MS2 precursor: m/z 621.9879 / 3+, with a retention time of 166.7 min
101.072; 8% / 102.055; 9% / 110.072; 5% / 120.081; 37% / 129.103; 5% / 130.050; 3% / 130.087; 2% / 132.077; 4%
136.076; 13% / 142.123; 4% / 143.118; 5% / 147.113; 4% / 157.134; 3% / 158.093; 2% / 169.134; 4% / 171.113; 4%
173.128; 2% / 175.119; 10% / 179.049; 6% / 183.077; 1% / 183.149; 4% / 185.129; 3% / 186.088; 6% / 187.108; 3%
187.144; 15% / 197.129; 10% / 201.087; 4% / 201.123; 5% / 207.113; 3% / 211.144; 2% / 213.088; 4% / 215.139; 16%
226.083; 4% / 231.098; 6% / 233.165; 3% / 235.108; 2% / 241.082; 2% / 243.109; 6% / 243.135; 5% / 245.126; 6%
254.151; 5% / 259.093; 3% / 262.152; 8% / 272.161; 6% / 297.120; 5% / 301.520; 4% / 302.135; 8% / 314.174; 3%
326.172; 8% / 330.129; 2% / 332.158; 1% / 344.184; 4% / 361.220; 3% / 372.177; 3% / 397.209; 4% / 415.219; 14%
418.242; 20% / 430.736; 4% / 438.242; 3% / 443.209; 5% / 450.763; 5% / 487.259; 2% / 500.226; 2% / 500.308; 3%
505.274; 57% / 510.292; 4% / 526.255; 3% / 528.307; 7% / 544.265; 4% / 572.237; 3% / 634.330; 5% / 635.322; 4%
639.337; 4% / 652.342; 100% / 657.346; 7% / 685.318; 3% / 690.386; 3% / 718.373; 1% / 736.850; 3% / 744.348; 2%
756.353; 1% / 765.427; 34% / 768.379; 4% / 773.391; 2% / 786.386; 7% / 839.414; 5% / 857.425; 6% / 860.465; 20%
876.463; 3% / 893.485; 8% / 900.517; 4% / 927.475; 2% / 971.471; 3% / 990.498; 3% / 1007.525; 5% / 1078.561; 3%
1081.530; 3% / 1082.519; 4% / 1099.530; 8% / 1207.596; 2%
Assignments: 652.34 y6 | 505.27 y5 | 120.08 imm(F) | 765.43 y7 | 418.24 y4 | 215.14 b2 | 187.14 a2 | 415.22 b4 | 197.13 b2-H2O | 175.12 y1 | 102.06 imm(E) | 101.07 imm(Q) | 1099.53 b10 | 326.17 b3-H2O | 262.15 y2 | 893.49 y8 | 302.14 int(TEA) | 657.35 b6 | 528.31 b5 | 786.39 b7 | 186.09 int(AN) | 245.13 y2-NH3 | 231.10 int(TE) | 243.11 int(NQ) | 857.43 b8 | 1007.53 y9 | 243.14 int(LE) | 634.33 y6-H2O | 839.41 b8-H2O | 510.29 b5-H2O | 397.21 b4-H2O | 639.34 b6-H2O | 768.38 b7-H2O | 201.09 int(EA) | 344.18 b3 | 635.32 y6-NH3 | 213.09 int(TE-H2O) | 876.46 y8-NH3 | 185.13 int(AL) | 971.47 b9 | 207.11 int(FS-CO) | 259.09 int(EE) | 990.50 y9-NH3 | 187.11 int(VS) | 361.22 y3 | 314.17 int(EAL) | 500.31 a5 | 372.18 int(LEE) | 157.13 int(AL-CO) | 1078.56 y10 | 438.24 y8-H2O++ | 330.13 int(EEA) | 487.26 y5-H2O | 158.09 y1-NH3 | 241.08 int(EE-H2O) | 235.11 int(FS) | 183.08 int(EA-H2O)
Candidate sequences:
1. LTEALEEANQLFSGVSR 0.99
Chemical formula: C80H130N22O29 | Precursor mass error: +2.4 ppm | Explained intensity: 75% | Bonds covered: 15 of 16 | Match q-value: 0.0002 | Protein match: Non-structural maintenance of chromosomes element 4 (NSMCE4A, A0A8V0X2D1) | Order taken from the database: L1-T2

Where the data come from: Recorded for this sample: organism: Gallus gallus; fraction: high-pH fraction 7. The protease used was trypsin. Which instrument and fragmentation? Q Exactive and HCD.